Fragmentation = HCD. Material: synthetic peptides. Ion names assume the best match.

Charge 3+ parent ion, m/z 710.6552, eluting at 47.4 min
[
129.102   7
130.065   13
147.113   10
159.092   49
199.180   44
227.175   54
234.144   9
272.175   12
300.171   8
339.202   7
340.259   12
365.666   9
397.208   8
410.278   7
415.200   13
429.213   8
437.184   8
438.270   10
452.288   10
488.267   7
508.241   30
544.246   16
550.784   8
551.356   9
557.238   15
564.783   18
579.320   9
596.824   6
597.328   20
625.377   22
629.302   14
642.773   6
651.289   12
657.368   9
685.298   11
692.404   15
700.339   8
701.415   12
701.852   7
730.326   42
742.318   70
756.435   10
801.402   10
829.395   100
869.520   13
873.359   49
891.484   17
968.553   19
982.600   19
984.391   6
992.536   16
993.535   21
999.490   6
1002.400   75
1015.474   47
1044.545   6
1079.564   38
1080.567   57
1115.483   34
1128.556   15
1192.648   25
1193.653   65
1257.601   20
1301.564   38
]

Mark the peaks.
b7+ 829.40, y8+ 1002.40, y6+ 742.32, y7+ 873.36, Imm-W 159.09, b8+ 1015.47, b6+ 730.33, y10+ 1301.56, y9+ 1115.48, b8++ 508.24, b10+ 1257.60, b9++ 564.78, b5+ 544.25, b9+ 1128.56, y4+ 557.24, b10++ 629.30, b7++ 415.20, y10++ 651.29, internal WL-CO 272.18, y5+ 685.30, a7+ 801.40, y1+ 147.11, b6++ 365.67, y2+ 234.14, y7++ 437.18, internal WLE 429.21, y3+ 397.21, internal WL 300.17, y1-H2O+ 129.10, y10-NH3++ 642.77, y8-H2O+ 984.39

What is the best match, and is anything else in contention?
DRGSQWVWLEMGQC[+57.0215]YSK
Certainty: 99%
Not ruled out: none in contention

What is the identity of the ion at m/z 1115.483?
That peak, m/z 1115.483, is y9+: the last 9 residues (LEMGQCYSK), charge 1+.

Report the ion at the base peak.
m/z 829.395 represents b7+, namely the first 7 residues (DRGSQWV), charge 1+.